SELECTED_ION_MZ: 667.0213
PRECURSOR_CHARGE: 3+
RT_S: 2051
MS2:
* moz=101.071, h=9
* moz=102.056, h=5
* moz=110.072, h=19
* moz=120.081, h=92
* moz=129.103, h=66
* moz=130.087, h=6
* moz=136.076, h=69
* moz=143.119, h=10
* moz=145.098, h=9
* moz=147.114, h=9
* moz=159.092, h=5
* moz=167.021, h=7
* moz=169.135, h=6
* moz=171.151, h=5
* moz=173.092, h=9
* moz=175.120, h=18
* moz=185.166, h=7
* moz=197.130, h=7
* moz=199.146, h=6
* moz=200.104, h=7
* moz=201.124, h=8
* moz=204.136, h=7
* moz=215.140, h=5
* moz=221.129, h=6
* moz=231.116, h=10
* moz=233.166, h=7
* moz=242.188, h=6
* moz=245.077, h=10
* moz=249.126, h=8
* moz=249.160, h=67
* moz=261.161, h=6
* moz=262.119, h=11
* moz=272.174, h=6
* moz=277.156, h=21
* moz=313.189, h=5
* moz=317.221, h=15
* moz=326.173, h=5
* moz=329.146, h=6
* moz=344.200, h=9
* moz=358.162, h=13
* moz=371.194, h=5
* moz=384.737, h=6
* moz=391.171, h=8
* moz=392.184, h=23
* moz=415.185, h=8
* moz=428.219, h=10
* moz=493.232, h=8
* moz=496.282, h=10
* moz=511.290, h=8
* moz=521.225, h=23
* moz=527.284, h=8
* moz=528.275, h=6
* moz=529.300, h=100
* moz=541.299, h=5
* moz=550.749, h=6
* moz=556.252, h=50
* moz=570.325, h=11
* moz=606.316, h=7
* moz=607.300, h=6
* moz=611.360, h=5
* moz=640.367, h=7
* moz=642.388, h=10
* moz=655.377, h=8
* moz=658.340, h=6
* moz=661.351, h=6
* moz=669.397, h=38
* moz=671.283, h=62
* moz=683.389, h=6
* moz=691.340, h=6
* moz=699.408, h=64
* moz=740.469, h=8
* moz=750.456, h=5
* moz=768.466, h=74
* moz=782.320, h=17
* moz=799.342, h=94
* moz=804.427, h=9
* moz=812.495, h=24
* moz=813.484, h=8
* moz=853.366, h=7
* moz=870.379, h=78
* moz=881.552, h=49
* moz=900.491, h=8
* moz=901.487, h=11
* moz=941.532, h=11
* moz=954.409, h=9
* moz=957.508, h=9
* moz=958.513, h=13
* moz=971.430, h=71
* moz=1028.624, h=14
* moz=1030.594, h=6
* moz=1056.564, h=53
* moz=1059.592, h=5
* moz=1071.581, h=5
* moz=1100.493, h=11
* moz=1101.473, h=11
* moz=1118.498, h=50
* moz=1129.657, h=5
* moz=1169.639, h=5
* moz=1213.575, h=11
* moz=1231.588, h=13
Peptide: LKGVGDVVLFTAQDYSMR 99%
PTMs: none; Formula: C89H143N23O27S; Precursor error: +8.8 ppm; Explained intensity: 56%; Bond coverage: 11 of 17; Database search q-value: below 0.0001; Protein's organism: Nitratidesulfovibrio vulgaris; Measured neutral mass: 1998.042 Da
Ions assigned:
ion	m/z
imm Q	101.071
imm F	120.081
imm Y	136.076
TA-CO internal	145.098
VV-CO internal	171.151
TA internal	173.092
y1	175.120
VV internal	199.146
AQ internal	200.104
FT-CO internal	221.129
FT-H2O internal	231.116
LF-CO internal	233.166
b2	242.188
FT internal	249.126
LF internal	261.161
b6-NH3++	277.156
GVGD internal	329.146
VGDV internal	371.194
b8++	384.737
y6-H2O++	391.171
y9-H2O++	550.749
y4	556.252
b6	570.325
parent-NH3+++	661.351
b7	669.397
y5	671.283
a8	740.469
b8-H2O	750.456
b8	768.466
y6-NH3	782.320
y6	799.342
y7-NH3	853.366
y7	870.379
b9	881.552
y8-NH3	954.409
y8	971.430
b10	1028.624
y9-H2O	1100.493
y9-NH3	1101.473
y9	1118.498
b11	1129.657
y10-H2O	1213.575
y10	1231.588
Another precursor seems to contribute: YLDEIGIPDLGK/2 at m/z 666.86, with y1 147.114, y2 204.136, y3 317.221, b3 392.184, b4 521.225, y5 529.300, y6 642.388, y7 699.408, y8 812.495, y9 941.532, y10 1056.564, y11 1169.639

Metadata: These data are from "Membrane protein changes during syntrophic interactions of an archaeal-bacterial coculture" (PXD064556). Species in the dataset: Nitratidesulfovibrio vulgaris str. Hildenborough and Methanococcus maripaludis S2. Experimental condition: material: whole cells; medium: CCMA medium, anaerobic, 37 °C; time: stationary phase. Protease: trypsin. Spectra from Orbitrap Exploris 480, fragmentation method HCD.